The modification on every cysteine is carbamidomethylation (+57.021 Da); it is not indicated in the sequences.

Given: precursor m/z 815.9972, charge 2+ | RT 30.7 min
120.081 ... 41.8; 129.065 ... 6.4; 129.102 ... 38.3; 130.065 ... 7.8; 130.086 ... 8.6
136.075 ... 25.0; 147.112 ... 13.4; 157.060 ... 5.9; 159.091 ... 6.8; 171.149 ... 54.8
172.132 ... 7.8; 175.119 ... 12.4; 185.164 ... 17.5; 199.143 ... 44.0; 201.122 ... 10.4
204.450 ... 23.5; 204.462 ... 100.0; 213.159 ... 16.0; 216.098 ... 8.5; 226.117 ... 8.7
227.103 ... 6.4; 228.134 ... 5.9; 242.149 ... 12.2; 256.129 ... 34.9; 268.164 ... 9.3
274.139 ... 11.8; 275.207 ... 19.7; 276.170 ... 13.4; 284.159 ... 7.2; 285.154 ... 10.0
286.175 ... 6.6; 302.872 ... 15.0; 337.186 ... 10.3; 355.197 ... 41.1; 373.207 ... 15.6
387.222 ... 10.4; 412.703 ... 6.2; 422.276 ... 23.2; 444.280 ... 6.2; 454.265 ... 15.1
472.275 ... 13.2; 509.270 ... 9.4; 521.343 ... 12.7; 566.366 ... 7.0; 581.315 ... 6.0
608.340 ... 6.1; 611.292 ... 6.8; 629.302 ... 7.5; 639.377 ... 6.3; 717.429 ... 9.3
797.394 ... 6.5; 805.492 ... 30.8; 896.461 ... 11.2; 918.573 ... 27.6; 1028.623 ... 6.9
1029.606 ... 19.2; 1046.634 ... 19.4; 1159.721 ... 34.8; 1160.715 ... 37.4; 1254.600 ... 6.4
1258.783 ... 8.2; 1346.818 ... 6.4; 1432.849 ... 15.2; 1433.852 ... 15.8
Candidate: VVSSVLQLGNIVFKK
Confidence in the match: confident
Lower-ranked matches: none
Mods: none; Chemical formula: C76H131N19O20; Calculated mass: 1629.9818 Da; Error: -1.2 ppm; Explained intensity: 66%; Bonds covered: 11 of 14; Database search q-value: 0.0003; Precursor neutral mass: 1629.980 Da; Residues whose order the peaks leave open: G9-I11
Peaks accounted for:
120.081 ... 41.8 [imm. F]; 129.065 ... 6.4 [?]; 129.102 ... 38.3 [y1-18]; 130.065 ... 7.8 [?]; 130.086 ... 8.6 [y1-17]
136.075 ... 25.0 [?]; 147.112 ... 13.4 [y1]; 157.060 ... 5.9 [?]; 159.091 ... 6.8 [?]; 171.149 ... 54.8 [a2]
172.132 ... 7.8 [?]; 175.119 ... 12.4 [?]; 185.164 ... 17.5 [internal VL-28]; 199.143 ... 44.0 [b2]; 201.122 ... 10.4 [?]
204.450 ... 23.5 [?]; 204.462 ... 100.0 [?]; 213.159 ... 16.0 [internal VL]; 216.098 ... 8.5 [?]; 226.117 ... 8.7 [?]
227.103 ... 6.4 [?]; 228.134 ... 5.9 [internal NI]; 242.149 ... 12.2 [internal LQ]; 256.129 ... 34.9 [internal VSS-18]; 268.164 ... 9.3 [b3-18]
274.139 ... 11.8 [internal VSS]; 275.207 ... 19.7 [y2]; 276.170 ... 13.4 [internal FK]; 284.159 ... 7.2 [?]; 285.154 ... 10.0 [internal LGN]
286.175 ... 6.6 [b3]; 302.872 ... 15.0 [?]; 337.186 ... 10.3 [?]; 355.197 ... 41.1 [b4-18]; 373.207 ... 15.6 [b4]
387.222 ... 10.4 [internal SSVL]; 412.703 ... 6.2 [?]; 422.276 ... 23.2 [y3]; 444.280 ... 6.2 [a5]; 454.265 ... 15.1 [b5-18]
472.275 ... 13.2 [b5]; 509.270 ... 9.4 [?]; 521.343 ... 12.7 [y4]; 566.366 ... 7.0 [?]; 581.315 ... 6.0 [?]
608.340 ... 6.1 [?]; 611.292 ... 6.8 [?]; 629.302 ... 7.5 [?]; 639.377 ... 6.3 [?]; 717.429 ... 9.3 [?]
797.394 ... 6.5 [?]; 805.492 ... 30.8 [y7]; 896.461 ... 11.2 [?]; 918.573 ... 27.6 [y8]; 1028.623 ... 6.9 [?]
1029.606 ... 19.2 [y9-17]; 1046.634 ... 19.4 [y9]; 1159.721 ... 34.8 [y10]; 1160.715 ... 37.4 [y10 iso1]; 1254.600 ... 6.4 [?]
1258.783 ... 8.2 [y11]; 1346.818 ... 6.4 [?]; 1432.849 ... 15.2 [y13]; 1433.852 ... 15.8 [y13 iso1]

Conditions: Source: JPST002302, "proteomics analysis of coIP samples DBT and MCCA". Organism(s): Mus musculus. The sample: treatment: anti-MCCA antibody pull-down. Protease used: trypsin. MS/MS on Q Exactive, fragmentation by HCD.